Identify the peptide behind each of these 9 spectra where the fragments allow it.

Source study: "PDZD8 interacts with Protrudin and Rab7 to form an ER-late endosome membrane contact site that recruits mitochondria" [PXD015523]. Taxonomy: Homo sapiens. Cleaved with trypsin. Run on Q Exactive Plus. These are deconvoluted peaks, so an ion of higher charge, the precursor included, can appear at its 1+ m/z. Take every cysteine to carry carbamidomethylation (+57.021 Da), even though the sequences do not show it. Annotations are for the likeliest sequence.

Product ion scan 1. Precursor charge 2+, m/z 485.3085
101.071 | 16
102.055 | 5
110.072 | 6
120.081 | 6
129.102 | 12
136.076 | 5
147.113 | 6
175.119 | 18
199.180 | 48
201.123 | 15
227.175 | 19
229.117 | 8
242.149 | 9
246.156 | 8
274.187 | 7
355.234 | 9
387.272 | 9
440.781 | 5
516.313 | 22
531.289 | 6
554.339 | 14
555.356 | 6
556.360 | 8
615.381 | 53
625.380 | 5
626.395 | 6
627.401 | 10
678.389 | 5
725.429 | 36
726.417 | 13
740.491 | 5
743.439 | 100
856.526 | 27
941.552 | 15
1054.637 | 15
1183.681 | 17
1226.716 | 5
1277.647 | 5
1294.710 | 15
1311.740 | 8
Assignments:
- y6, 743.439
- y5, 615.381
- a2, 199.180
- y6-H2O, 725.429
- y7, 856.526
- y4, 516.313
- b2, 227.175
- y1, 175.119
- imm. Q, 101.071
- internal-VE-CO, 201.123
- y6-NH3, 726.417
- b3, 355.234
- y3, 387.272
- internal-LQ, 242.149
- internal-VE, 229.117
- y2, 274.187
- imm. E, 102.055
Match: ILQVELVR (0.99)
Theoretical neutral mass: 968.6019 Da

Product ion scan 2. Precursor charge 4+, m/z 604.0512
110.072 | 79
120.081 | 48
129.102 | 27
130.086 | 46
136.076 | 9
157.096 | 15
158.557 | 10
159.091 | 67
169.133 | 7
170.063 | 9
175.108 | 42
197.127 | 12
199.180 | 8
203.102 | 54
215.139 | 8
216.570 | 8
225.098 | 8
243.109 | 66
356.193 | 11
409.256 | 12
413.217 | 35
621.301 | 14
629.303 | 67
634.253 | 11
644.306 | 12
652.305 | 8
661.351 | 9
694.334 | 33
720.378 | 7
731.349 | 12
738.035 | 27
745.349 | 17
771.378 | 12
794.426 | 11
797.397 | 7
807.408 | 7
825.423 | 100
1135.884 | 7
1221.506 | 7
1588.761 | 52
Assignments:
- y7, 825.423
- imm. H, 110.072
- y5, 629.303
- imm. W, 159.091
- y2, 243.109
- b2, 203.102
- b13, 1588.761
- imm. F, 120.081
- a2, 175.108
- y7^2, 413.217
- b12^2, 745.349
- internal-VP, 197.127
- y19^3, 771.378
- y3, 356.193
- b11^2, 652.305
- y2-H2O, 225.098
- internal-PVSWLH, 720.378
- internal-VP-CO, 169.133
- y7-H2O, 807.408
Match: TTFDKLETETHWVPVSWLHS (0.90)
Theoretical neutral mass: 2412.1750 Da

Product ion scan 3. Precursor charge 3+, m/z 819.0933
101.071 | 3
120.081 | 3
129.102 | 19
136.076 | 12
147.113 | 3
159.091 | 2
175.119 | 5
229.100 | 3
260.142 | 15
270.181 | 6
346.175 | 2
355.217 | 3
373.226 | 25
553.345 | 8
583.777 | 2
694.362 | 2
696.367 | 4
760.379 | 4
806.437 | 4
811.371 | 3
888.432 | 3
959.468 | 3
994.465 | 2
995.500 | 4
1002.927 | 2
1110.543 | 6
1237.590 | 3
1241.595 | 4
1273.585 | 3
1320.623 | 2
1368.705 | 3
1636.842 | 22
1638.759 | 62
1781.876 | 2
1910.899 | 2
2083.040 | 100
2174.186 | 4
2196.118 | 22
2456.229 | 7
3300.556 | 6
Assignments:
- y18, 2083.040
- b3, 373.226
- y14-NH3, 1636.842
- y19, 2196.118
- b2, 260.142
- y5, 553.345
- y1, 175.119
- b3-H2O, 355.217
- imm. W, 159.091
Match: MKIPSNMWVEAWETAKPIPAR (0.90)
Theoretical neutral mass: 2454.2552 Da

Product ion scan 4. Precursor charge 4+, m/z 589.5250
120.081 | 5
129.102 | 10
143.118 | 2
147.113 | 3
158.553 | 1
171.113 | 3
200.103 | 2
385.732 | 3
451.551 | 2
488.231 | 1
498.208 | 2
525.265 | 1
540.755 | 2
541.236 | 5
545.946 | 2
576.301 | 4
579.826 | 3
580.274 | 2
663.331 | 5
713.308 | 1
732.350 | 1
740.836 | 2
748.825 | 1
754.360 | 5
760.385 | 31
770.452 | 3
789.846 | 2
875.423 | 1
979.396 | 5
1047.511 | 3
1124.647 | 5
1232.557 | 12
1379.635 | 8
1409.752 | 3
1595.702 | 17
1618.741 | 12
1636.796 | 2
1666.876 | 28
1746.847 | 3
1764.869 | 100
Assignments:
- y7, 760.385
- b14, 1595.702
- b11, 1232.557
- y1-H2O, 129.102
- b12, 1379.635
- y6, 663.331
- imm. F, 120.081
- y5, 576.301
- b2, 171.113
- y1, 147.113
- b13^2, 740.836
- b14-NH3^2, 789.846
- a2, 143.118
- y8, 875.423
Match: VAMNKEHHNGNFTDPSSVNEK (0.90)
Theoretical neutral mass: 2354.0710 Da

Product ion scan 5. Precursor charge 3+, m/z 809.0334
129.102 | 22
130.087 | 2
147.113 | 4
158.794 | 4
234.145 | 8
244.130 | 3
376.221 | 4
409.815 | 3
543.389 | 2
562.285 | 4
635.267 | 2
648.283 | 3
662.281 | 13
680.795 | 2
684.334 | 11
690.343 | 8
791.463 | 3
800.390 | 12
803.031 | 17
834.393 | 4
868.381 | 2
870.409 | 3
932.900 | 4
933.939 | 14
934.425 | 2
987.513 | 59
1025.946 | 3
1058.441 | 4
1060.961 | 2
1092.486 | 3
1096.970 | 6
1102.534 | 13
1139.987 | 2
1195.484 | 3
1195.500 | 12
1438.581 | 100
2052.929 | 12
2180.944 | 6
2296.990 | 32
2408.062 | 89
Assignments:
- y21, 2296.990
- y1-H2O, 129.102
- precursor-H2O^3, 803.031
- y17^2, 933.939
- y19, 2052.929
- y1, 147.113
- y5, 562.285
- y1-NH3, 130.087
- y21-H2O^2, 1139.987
Match: QDEADAALQMITVSM[+15.9949]QDASEQK (0.40) or QDEADAALQM[+15.9949]ITVSMQDASEQK (0.20)
The fragments leave the site open.

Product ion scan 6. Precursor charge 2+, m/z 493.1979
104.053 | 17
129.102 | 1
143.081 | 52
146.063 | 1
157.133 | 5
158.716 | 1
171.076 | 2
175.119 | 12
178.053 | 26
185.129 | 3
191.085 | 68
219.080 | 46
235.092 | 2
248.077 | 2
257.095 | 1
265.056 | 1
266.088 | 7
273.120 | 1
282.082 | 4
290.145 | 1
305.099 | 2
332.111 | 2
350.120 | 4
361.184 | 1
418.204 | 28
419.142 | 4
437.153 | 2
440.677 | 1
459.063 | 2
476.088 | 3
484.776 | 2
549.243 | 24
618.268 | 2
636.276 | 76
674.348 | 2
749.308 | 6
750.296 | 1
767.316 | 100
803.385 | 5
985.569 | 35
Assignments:
- y7, 767.316
- y6, 636.276
- a2, 191.085
- b2, 219.080
- y4, 418.204
- y5, 549.243
- imm. M, 104.053
- y1, 175.119
- y7-H2O, 749.308
- b4-H2O, 419.142
- b3, 350.120
- y6-H2O, 618.268
- b4, 437.153
- b3-H2O, 332.111
- y2, 290.145
- y7-NH3, 750.296
- y3, 361.184
- y2-NH3, 273.120
- y8-H2O^2, 440.677
Match: SMMSMGADR (0.99)
Theoretical neutral mass: 984.3827 Da

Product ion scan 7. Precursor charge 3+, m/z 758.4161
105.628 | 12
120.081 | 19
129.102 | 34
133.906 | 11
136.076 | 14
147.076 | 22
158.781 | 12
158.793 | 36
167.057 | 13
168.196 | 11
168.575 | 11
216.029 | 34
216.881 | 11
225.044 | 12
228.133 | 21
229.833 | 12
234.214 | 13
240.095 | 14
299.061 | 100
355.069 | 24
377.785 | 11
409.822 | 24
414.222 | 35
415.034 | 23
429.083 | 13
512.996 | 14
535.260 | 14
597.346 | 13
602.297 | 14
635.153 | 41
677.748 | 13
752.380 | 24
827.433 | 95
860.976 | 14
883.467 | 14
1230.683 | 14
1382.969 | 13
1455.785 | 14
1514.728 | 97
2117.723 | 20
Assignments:
- b7, 827.433
- b7^2, 414.222
- y1-H2O, 129.102
- imm. F, 120.081
Match: RLAEKNDFVIFLFTLMTSK (0.45)

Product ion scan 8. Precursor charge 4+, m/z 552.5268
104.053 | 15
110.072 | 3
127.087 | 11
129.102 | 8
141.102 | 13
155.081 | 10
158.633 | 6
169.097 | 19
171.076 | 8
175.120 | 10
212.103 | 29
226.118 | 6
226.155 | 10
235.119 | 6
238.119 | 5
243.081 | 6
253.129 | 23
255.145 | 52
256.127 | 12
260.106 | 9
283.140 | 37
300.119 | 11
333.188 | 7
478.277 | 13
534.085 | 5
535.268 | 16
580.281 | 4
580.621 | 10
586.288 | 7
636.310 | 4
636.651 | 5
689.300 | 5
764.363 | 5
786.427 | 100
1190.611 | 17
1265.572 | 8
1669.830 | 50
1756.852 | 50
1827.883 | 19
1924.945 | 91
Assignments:
- y19, 1924.945
- a4, 255.145
- y16, 1669.830
- y17, 1756.852
- b4, 283.140
- b3, 212.103
- y2, 253.129
- y18, 1827.883
- internal-AP, 169.097
- y11, 1190.611
- y4, 478.277
- internal-AP-CO, 141.102
- internal-PAS, 256.127
- a2, 127.087
- b2, 155.081
- internal-PK, 226.155
- y17^3, 586.288
- y2-H2O, 235.119
- internal-PQ, 226.118
- internal-PAS-H2O, 238.119
- b17^2, 764.363
- imm. H, 110.072
Match: GPGAPASPSASHPQGLDTTPKPH (0.90)
Theoretical neutral mass: 2206.0767 Da

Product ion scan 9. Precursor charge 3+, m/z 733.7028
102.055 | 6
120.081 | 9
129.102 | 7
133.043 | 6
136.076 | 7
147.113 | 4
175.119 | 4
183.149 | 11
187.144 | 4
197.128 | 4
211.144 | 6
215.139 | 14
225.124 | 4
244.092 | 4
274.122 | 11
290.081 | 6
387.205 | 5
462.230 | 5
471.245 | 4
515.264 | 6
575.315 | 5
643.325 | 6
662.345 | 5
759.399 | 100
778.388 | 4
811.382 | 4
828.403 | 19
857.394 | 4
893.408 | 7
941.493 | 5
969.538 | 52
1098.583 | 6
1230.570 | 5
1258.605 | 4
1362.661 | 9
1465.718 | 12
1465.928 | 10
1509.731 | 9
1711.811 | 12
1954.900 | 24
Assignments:
- y7, 759.399
- y9, 969.538
- b7, 828.403
- b2, 274.122
- internal-PL-CO, 183.149
- y10, 1098.583
- internal-CE, 290.081
- b4, 515.264
- imm. E, 102.055
- imm. C(cam), 133.043
- b5, 643.325
- internal-PL, 211.144
- b10, 1230.570
- y6, 662.345
- b8, 941.493
- y5, 575.315
- b3, 387.205
- y4, 462.230
- y1, 175.119
- y11, 1258.605
- b7-NH3, 811.382
Match: LCLQQGQLCEPLPSLAESR (0.99)
Theoretical neutral mass: 2198.0824 Da